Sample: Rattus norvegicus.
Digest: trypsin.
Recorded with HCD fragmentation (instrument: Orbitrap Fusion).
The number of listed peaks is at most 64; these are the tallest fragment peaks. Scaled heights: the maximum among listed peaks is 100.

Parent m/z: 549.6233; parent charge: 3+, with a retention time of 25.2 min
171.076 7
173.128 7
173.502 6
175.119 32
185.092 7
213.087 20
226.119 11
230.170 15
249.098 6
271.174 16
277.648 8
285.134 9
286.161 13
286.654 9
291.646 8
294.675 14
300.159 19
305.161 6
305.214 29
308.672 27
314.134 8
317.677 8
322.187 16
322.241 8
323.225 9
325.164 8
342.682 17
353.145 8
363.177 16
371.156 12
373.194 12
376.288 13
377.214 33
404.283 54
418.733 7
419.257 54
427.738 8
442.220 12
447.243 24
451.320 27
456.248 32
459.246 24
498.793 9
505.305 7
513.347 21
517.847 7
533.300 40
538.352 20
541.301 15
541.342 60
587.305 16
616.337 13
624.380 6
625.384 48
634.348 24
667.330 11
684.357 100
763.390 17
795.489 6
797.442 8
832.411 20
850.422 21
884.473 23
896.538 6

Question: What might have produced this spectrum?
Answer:
1. [TMTpro]-NNTESLPQHFR, 0.99

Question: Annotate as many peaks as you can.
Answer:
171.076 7 unknown
173.128 7 unknown
173.502 6 unknown
175.119 32 y1
185.092 7 unknown
213.087 20 unknown
226.119 11 unknown
230.170 15 unknown
249.098 6 unknown
271.174 16 unknown
277.648 8 unknown
285.134 9 unknown
286.161 13 unknown
286.654 9 unknown
291.646 8 unknown
294.675 14 unknown
300.159 19 unknown
305.161 6 y2-NH3
305.214 29 tag ion
308.672 27 unknown
314.134 8 unknown
317.677 8 unknown
322.187 16 y2
322.241 8 unknown
323.225 9 unknown
325.164 8 unknown
342.682 17 y5(2+)
353.145 8 unknown
363.177 16 PQH internal
371.156 12 unknown
373.194 12 unknown
376.288 13 unknown
377.214 33 unknown
404.283 54 unknown
418.733 7 unknown
419.257 54 b1
427.738 8 unknown
442.220 12 y3-NH3
447.243 24 unknown
451.320 27 unknown
456.248 32 unknown
459.246 24 y3
498.793 9 unknown
505.305 7 a2
513.347 21 unknown
517.847 7 unknown
533.300 40 b2
538.352 20 unknown
541.301 15 unknown
541.342 60 unknown
587.305 16 y4
616.337 13 b3-H2O
624.380 6 unknown
625.384 48 unknown
634.348 24 b3
667.330 11 y5-NH3
684.357 100 y5
763.390 17 b4
795.489 6 unknown
797.442 8 y6
832.411 20 b5-H2O
850.422 21 b5
884.473 23 y7
896.538 6 unknown

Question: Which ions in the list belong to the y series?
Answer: y1, y2, y3, y4, y5, y6 and y7.

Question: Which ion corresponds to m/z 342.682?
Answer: m/z 342.682 is due to y5(2+), that is, the last 5 residues (PQHFR), charge 2+.